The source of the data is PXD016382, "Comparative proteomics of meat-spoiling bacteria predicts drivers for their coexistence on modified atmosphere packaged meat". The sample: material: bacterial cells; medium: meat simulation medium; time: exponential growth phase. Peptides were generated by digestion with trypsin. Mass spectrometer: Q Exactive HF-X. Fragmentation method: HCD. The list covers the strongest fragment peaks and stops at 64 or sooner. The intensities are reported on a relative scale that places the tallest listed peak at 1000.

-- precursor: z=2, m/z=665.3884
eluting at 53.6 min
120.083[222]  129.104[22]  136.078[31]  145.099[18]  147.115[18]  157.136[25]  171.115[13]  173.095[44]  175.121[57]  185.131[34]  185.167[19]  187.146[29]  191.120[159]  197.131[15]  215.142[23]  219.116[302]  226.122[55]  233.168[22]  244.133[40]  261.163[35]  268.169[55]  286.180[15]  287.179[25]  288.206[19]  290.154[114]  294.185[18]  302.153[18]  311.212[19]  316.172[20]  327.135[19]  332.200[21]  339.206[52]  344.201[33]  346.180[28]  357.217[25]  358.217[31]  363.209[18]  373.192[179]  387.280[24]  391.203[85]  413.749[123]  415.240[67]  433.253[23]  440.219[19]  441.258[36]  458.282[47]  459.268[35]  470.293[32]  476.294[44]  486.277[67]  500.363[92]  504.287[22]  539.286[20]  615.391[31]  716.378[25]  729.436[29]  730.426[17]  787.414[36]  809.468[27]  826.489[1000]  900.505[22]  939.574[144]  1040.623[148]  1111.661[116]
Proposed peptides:
1. FAATLPNDIVIR: 99%
Elemental formula: C61H100N16O17
Monoisotopic mass: 1328.7452 Da
Share of listed intensity explained: 81%
Cleavages seen: 10 of 11
Protein's organism: Leuconostoc gasicomitatum
Order not shown by the fragments: F1-A2
Fragment annotation:
120.083[222](immonium F)  129.104[22](?)  136.078[31](?)  145.099[18](int AT-CO)  147.115[18](?)  157.136[25](?)  171.115[13](?)  173.095[44](int AT)  175.121[57](y1)  185.131[34](?)  185.167[19](?)  187.146[29](int TL-CO)  191.120[159](a2)  197.131[15](int TL-H2O)  215.142[23](int TL)  219.116[302](b2)  226.122[55](int AAT-H2O)  233.168[22](?)  244.133[40](int AAT)  261.163[35](?)  268.169[55](int ATL-H2O)  286.180[15](int ATL)  287.179[25](?)  288.206[19](y2)  290.154[114](b3)  294.185[18](?)  302.153[18](?)  311.212[19](?)  316.172[20](?)  327.135[19](int PND)  332.200[21](?)  339.206[52](?)  344.201[33](?)  346.180[28](?)  357.217[25](int AATL)  358.217[31](?)  363.209[18](a4)  373.192[179](b4-H2O)  387.280[24](y3)  391.203[85](b4)  413.749[123](y7^2)  415.240[67](?)  433.253[23](?)  440.219[19](int LPND)  441.258[36](?)  458.282[47](?)  459.268[35](?)  470.293[32](y8^2)  476.294[44](a5)  486.277[67](b5-H2O)  500.363[92](y4)  504.287[22](b5)  539.286[20](int PNDIV)  615.391[31](y5)  716.378[25](?)  729.436[29](y6)  730.426[17](?)  787.414[36](?)  809.468[27](y7-NH3)  826.489[1000](y7)  900.505[22](?)  939.574[144](y8)  1040.623[148](y9)  1111.661[116](y10)